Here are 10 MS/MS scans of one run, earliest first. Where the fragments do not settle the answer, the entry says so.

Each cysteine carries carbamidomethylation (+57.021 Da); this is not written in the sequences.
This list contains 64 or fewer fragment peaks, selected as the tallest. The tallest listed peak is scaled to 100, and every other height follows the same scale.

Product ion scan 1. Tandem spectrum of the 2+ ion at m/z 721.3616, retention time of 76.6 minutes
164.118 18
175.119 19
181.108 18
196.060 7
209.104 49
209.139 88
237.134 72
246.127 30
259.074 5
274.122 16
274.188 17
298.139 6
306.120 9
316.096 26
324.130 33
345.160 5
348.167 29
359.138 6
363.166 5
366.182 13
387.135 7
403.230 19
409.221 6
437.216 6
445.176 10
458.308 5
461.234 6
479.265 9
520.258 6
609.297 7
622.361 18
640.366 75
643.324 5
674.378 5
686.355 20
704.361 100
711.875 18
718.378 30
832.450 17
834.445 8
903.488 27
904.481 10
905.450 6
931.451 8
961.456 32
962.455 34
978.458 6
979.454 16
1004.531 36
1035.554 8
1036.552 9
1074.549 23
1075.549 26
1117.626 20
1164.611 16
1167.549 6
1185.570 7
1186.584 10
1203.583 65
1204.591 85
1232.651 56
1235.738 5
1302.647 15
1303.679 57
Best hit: HVELGADISDEVR as its M+2 isotope (prob. 0.99)
Peak annotations:
  209.14 a2
  1204.59 y11 isotope
  237.13 b2
  1203.58 y11
  962.46 y9 isotope
  961.46 y9
  718.38 y6
  348.17 b3-H2O
  1075.55 y10 isotope
  1074.55 y10
  175.12 y1
  403.23 y3
  274.19 y2
  1302.65 y12
  366.18 b3
  479.27 b4
  1185.57 y11-H2O
  409.22 b8-H2O++
  643.32 y12-NH3++

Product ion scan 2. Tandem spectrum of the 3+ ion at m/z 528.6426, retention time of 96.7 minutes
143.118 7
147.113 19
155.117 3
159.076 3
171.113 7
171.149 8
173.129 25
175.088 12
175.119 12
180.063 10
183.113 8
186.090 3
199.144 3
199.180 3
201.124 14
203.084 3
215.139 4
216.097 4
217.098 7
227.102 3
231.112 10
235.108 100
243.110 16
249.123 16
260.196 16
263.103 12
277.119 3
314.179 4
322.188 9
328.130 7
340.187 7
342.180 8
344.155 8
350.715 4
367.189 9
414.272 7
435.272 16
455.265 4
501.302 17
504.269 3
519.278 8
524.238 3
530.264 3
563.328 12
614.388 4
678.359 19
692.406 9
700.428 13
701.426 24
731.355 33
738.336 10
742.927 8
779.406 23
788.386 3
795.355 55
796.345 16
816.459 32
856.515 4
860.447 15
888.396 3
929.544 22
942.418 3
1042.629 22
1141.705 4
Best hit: VTGGQVLLN[+0.9840]GRDILK (prob. 0.99)
Peak annotations:
  816.46 y7
  173.13 a2
  701.43 y6
  1042.63 y9
  929.54 y8
  147.11 y1
  243.11 int. GGQ
  260.20 y2
  201.12 b2
  692.41 y13++
  342.18 int. GGQV
  183.11 b2-H2O
  742.93 y14++
  344.16 int. TGGQ
  1141.71 y10
  216.10 int. TGG

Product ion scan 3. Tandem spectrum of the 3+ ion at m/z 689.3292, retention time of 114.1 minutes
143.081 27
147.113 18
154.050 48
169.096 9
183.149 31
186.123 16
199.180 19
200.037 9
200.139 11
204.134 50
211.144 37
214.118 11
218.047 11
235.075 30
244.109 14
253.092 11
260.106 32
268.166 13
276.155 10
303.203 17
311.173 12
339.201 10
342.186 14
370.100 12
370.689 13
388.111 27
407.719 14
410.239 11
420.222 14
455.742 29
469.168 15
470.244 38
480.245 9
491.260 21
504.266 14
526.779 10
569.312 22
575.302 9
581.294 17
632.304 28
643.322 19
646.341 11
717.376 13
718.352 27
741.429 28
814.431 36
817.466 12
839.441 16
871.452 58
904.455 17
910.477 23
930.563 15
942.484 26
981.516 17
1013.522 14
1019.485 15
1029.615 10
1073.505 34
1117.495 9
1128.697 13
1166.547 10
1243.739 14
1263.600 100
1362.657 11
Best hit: SM[+15.9949]PLMQVPFDSVHTFGEK (prob. 0.98)
Peak annotations:
  1263.60 y11
  470.24 int. PLMQ
  235.08 b2
  632.30 y11++
  718.35 y6
  569.31 int. PLMQV
  147.11 y1
  904.46 y8
  581.29 y5
  1019.49 y9
  342.19 int. PLM
  1362.66 y12
  276.16 y2
  1166.55 y10
  480.25 y4

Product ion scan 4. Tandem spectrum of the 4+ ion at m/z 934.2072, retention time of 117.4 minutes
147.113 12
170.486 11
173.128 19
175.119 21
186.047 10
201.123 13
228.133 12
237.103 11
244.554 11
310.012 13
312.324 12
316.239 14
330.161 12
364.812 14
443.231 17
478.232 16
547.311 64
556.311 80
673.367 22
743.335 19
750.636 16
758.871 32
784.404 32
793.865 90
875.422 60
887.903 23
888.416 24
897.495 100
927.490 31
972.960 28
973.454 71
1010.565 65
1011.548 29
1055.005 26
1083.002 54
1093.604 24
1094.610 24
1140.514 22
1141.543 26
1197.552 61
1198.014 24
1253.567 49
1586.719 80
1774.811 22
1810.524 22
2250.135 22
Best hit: KGQELPMLITVQNN[+0.9840]GYGISTPYEGQHGETNIADR as its M+2 isotope (prob. 0.90)
Peak annotations:
  897.50 b8
  793.87 y14++
  556.31 b5
  1586.72 y14
  973.45 y18++ isotope
  1010.57 b9
  547.31 b10-H2O++
  1197.55 y11
  875.42 y8
  1083.00 y20++
  784.40 b7
  972.96 y18++
  1094.61 b10-H2O isotope
  1093.60 b10-H2O
  887.90 y16++
  1774.81 y16
  1140.51 y21++
  175.12 y1
  173.13 int. TV-CO
  443.23 b4
  201.12 int. TV
  228.13 int. VQ

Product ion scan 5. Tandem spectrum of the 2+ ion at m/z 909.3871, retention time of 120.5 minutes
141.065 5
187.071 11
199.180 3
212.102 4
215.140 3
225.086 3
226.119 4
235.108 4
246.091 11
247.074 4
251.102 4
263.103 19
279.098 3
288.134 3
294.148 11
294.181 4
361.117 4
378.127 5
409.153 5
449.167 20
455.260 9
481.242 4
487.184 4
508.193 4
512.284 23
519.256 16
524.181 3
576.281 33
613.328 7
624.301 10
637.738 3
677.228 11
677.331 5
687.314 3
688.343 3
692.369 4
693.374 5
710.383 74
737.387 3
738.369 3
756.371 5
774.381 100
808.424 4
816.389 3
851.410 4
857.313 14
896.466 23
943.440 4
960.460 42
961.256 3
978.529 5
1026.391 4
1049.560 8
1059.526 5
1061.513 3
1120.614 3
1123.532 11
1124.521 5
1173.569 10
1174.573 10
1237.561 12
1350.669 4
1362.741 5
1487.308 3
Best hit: ADFDMNYWPTGPQM[+15.9949]K as its M+1 isotope (prob. 0.99)
Peak annotations:
  774.38 y7
  710.38 y7-CH4SO
  960.46 y8
  576.28 y5
  896.47 y8-CH4SO
  512.28 y5-CH4SO
  449.17 b4
  263.10 int. DF
  519.26 y4
  857.31 b7
  1237.56 y10
  1123.53 y9
  246.09 int. MN
  187.07 b2
  294.15 y2
  677.23 b6-NH3
  1174.57 y10-CH4SO isotope
  1173.57 y10-CH4SO
  455.26 y4-CH4SO
  613.33 y6-CH4SO
  378.13 int. DFD
  409.15 int. MNY
  677.33 y6
  1059.53 y9-CH4SO
  756.37 y7-H2O
  226.12 int. PQ
  943.44 y8-NH3
  247.07 int. DM
  235.11 int. DF-CO
  361.12 int. DMN
  481.24 int. PTGPQ
  524.18 int. DMNY

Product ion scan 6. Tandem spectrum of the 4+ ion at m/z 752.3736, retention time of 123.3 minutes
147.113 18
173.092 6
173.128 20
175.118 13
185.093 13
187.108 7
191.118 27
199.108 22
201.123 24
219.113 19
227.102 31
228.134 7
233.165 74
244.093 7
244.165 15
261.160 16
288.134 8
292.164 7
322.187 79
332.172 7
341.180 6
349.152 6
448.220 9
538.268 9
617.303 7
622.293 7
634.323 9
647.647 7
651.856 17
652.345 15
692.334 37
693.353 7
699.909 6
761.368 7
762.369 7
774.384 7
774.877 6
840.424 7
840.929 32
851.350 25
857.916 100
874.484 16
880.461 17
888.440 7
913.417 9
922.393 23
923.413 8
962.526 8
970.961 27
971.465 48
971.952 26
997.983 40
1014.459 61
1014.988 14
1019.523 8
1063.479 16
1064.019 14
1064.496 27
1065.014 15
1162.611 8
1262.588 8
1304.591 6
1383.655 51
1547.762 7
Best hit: AFSLQSFVVSPEPPHPPGPIAGGDCSVEK (prob. 0.90)
Peak annotations:
  857.92 y17++
  1014.46 y20++
  1383.66 y14
  971.47 y19++ isotope
  692.33 y14++
  970.96 y19++
  191.12 a2
  851.35 y8
  922.39 y9
  219.11 b2
  147.11 y1
  880.46 b8
  1064.02 y21++
  634.32 b6
  913.42 y18-H2O++
  288.13 b3-H2O
  332.17 int. PPH
  622.29 y5
  617.30 b6-NH3
  647.65 y19+++

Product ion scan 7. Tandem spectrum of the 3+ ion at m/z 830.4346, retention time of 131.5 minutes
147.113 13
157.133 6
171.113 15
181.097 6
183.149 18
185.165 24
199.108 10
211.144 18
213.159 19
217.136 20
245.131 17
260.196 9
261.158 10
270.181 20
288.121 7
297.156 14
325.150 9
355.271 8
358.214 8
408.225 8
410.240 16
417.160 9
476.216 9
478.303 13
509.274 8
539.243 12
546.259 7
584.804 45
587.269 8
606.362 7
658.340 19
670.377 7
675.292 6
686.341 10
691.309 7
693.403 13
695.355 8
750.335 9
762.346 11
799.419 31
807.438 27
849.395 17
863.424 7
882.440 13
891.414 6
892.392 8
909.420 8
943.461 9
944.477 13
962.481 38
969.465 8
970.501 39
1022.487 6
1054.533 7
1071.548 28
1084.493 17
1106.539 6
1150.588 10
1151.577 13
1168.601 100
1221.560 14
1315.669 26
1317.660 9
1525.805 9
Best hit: IVGISAEEYPIFPTYNSQAFIK as its M+2 isotope (prob. 0.99)
Peak annotations:
  1168.60 y10
  584.80 y10++
  970.50 y8
  962.48 b9
  799.42 b8
  1071.55 y9
  807.44 y7
  1315.67 y11
  185.17 a2
  270.18 b3
  658.34 y11++
  213.16 b2
  183.15 int. PI-CO
  211.14 int. PI
  245.13 int. FP
  171.11 int. GI
  1151.58 y10-NH3
  944.48 b9-H2O
  478.30 y4
  147.11 y1
  1150.59 y10-H2O
  261.16 int. IF
  199.11 int. PT
  417.16 int. SAEE
  260.20 y2
  1525.81 y13
  476.22 int. PTYN
  358.21 int. PIF
  606.36 y5
  691.31 int. PTYNSQ
  670.38 b7
  288.12 int. SAE
  181.10 int. PT-H2O

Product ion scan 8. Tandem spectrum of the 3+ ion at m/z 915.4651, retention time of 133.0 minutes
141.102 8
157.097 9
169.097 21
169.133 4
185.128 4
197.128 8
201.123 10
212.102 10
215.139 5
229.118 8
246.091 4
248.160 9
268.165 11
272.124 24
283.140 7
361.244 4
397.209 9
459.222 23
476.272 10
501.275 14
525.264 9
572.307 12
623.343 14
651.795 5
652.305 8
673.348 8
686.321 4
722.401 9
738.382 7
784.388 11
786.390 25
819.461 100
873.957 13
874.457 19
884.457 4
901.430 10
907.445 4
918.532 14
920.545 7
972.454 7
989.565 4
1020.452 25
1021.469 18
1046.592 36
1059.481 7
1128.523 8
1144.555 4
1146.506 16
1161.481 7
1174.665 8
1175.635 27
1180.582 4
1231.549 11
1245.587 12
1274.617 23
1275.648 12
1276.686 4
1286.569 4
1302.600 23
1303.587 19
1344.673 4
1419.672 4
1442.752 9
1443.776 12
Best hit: GVDLGENVVDPNAPAVEGAVPVFDITK, carrying a sodium ion in place of a proton (+21.982 Da) at an undetermined site (prob. 0.90)
Peak annotations:
  819.46 y7
  1046.59 y10
  1175.64 y11
  1020.45 b10
  272.12 b3
  1302.60 b13
  459.22 int. PVFD
  169.10 int. AP
  918.53 y8
  623.34 y5
  572.31 int. PVFDI
  1231.55 b12
  268.17 int. PAV
  784.39 b8
  201.12 int. DL-CO
  212.10 int. PN
  476.27 y4
  525.26 int. PAVEGA
  722.40 y6
  157.10 b2
  397.21 int. PAVE
  248.16 y2
  229.12 int. DL
  197.13 int. VP
  141.10 int. AP-CO
  283.14 int. PNA
  215.14 int. IT
  989.57 y9
  361.24 y3
  169.13 int. VP-CO
  1180.58 y23++

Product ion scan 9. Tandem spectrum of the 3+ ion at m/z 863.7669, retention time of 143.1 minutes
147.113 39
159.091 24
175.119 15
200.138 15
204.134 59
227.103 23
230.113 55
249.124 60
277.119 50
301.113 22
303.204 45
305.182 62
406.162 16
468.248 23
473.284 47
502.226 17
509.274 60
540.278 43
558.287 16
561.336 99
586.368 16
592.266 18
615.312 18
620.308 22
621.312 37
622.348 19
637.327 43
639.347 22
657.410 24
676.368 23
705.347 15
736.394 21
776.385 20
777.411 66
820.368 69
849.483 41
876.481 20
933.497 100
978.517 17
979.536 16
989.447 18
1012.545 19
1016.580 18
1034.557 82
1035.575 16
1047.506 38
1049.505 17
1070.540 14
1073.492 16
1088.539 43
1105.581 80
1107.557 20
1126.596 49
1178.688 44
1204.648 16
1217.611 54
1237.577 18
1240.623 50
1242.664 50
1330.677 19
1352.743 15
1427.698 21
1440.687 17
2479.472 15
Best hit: FTVDELASGSVMFVATGVTDGPFLK as its M+1 isotope (prob. 0.99)
Peak annotations:
  933.50 y9
  561.34 y5
  1034.56 y10
  1105.58 y11
  777.41 y7
  249.12 b2
  509.27 y10-NH3++
  204.13 y3++
  230.11 int. ATG
  1088.54 b11-H2O
  147.11 y1
  676.37 y6
  776.39 b7
  876.48 y8
  989.45 b10-H2O
  1237.58 b12
  592.27 b5
  1204.65 y12
  705.35 b6

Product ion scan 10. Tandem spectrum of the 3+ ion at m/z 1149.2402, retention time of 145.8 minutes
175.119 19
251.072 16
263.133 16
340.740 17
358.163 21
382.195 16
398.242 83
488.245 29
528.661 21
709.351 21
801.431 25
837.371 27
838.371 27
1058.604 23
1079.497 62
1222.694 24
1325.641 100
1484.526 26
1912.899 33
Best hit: ELGILYAPDYVINAGGLM[+15.9949]NVFVELEGYSPER as its M+1 isotope (prob. 0.60)
Peak annotations:
  1325.64 y11
  398.24 int. VINA
  1079.50 y9
  1912.90 y17
  488.25 y4
  838.37 y7 isotope
  837.37 y7
  175.12 y1

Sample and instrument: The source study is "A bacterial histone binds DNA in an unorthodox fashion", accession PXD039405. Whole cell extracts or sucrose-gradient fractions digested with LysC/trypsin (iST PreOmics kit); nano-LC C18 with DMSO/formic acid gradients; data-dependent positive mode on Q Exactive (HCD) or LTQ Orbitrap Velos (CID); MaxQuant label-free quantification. Conditions of this sample: organism: Bdellovibrio bacteriovorus; material: cells; extract: whole cell extract; method: Q Exactive, HCD, 120 min gradient. enzyme=trypsin. MS/MS fragmentation: HCD.